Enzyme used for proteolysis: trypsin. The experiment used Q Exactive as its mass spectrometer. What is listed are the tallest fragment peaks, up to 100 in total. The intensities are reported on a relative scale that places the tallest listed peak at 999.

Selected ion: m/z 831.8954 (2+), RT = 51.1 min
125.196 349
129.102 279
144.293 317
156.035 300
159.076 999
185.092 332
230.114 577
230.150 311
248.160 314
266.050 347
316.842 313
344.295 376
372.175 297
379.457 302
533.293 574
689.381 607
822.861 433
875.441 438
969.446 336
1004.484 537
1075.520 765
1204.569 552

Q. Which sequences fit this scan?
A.
1. SAATGAEAEADGVADVTK, probability 99%

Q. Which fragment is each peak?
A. 129.102 y1-H2O+, 159.076 b2+, 230.114 b3+, 230.150 y2-H2O+, 248.160 y2+, 533.293 y5+, 689.381 y7+, 875.441 y9+, 1004.484 y10+, 1075.520 y11+, 1204.569 y12+

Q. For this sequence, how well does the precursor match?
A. Calculated m/z: 831.8945; error: +1.1 ppm.

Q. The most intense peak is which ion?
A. The peak at m/z 159.076 is the ion b2+, which here means the first 2 residues (SA), charge 1+.

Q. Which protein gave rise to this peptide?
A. Methionine aminopeptidase 2 (METAP2, A0A671WX45), residues 70 to 87.